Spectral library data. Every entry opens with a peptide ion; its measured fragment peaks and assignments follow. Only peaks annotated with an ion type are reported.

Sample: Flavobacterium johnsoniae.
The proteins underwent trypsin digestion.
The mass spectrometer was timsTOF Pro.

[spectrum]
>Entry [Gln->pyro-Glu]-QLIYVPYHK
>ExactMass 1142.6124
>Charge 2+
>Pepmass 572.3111
m/z | int | annotation
---: | ---: | ---:
261.124 | 64 | PY internal
263.139 | 60 | YV internal
284.172 | 180 | y2
310.214 | 81 | a3
338.204 | 57 | b3
376.226 | 36 | IYV internal
447.237 | 28 | y3
460.254 | 50 | y7++
473.273 | 64 | a4
501.273 | 77 | b4
544.289 | 999 | y4
643.356 | 358 | y5
806.418 | 485 | y6
Reliability: high